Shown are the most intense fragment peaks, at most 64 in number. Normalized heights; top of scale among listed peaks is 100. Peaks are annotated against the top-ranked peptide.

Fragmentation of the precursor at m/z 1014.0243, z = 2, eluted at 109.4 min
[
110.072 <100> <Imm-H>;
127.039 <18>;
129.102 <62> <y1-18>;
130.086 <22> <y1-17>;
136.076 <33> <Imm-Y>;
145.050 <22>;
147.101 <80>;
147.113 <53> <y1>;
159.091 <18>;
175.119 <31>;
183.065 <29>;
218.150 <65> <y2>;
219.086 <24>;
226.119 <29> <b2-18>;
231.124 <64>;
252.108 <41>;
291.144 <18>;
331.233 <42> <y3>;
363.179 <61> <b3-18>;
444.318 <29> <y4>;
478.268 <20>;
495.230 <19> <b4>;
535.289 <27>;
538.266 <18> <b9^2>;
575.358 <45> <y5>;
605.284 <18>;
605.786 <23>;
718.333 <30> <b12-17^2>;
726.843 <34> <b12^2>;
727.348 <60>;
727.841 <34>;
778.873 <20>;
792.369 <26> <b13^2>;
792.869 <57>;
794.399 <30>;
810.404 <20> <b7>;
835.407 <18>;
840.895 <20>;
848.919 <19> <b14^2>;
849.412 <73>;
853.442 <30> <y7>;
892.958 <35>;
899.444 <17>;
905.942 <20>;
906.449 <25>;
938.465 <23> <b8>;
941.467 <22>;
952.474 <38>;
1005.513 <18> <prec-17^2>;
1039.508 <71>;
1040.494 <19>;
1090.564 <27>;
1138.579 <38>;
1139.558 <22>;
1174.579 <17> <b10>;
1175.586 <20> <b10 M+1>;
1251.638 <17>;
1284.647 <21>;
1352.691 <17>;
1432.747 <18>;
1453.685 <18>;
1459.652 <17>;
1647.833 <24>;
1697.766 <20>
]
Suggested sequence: DKHNTTLQHVYDMLLAK
Estimated probability: 0.99
Precursor error: +1.7 ppm; Explained intensity: 40%; Cleavages seen: 10 of 16; From protein: Flagellar associated protein (CHLRE_14g614850v5, A0A2K3CXH6); Location: 1417-1433; Organism: Chlamydomonas reinhardtii

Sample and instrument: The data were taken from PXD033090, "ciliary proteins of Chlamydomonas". Species: Chlamydomonas reinhardtii. Cleavage enzyme: trypsin. The instrument in this experiment was Q Exactive HF; ions were fragmented by HCD.